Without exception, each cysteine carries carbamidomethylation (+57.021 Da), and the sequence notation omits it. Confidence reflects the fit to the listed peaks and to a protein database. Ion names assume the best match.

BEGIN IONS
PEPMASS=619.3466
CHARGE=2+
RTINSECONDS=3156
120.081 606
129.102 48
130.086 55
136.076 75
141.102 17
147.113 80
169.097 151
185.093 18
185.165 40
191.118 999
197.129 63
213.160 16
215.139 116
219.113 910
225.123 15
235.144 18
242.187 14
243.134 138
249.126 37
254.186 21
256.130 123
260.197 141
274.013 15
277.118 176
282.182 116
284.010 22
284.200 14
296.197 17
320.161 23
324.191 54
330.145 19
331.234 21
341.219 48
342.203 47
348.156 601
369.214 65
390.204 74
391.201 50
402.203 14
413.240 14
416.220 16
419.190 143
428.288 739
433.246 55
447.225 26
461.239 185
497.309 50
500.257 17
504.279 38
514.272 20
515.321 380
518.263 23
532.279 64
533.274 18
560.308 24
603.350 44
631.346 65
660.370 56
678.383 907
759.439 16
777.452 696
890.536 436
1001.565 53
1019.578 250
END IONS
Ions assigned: y(1) = 147.11; y(2) = 260.20; y(3) = 331.23; y(4) = 428.29; y(5) = 515.32; y(6) = 678.38; y(7) = 777.45; y(8) = 890.54; y(9) = 1019.58; b(2) = 219.11; b(3) = 348.16; b(4) = 461.24; b(5) = 560.31; y(1)-H2O = 129.10; y(1)-NH3 = 130.09; y(2)-H2O = 242.19; y(5)-H2O = 497.31; y(6)-H2O = 660.37; y(7)-H2O = 759.44; y(9)-H2O = 1001.57; b(3)-H2O = 330.15; a(2) = 191.12; a(3) = 320.16; a(4) = 433.25; PA-CO internal = 141.10; PA internal = 169.10; SP internal = 185.09; LV-CO internal = 185.17; LV internal = 213.16; EL-CO internal = 215.14; EL-H2O internal = 225.12; EL internal = 243.13; FE-CO internal = 249.13; SPA internal = 256.13; FE internal = 277.12; PAI internal = 282.18; ELV-H2O internal = 324.19; ELV internal = 342.20; SPAI internal = 369.21; FEL internal = 390.20; YSPA internal = 419.19; VYSP internal = 447.23; F immonium = 120.08; Y immonium = 136.08
Proposed peptide: AFELVYSPAIK
Chance of being right: 99%
Elemental formula: C60H92N12O16; Calculated mass: 1236.6754 Da; Precursor mass error: +2.6 ppm; Matched intensity: 94%; Bonds covered: 9 of 10; Protein: Ribonuclease P protein subunit p30 (RPP30, P78346); Position in protein: 151-161; Organism: Homo sapiens

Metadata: Origin (species): Homo sapiens. The peptide ions were fragmented by HCD.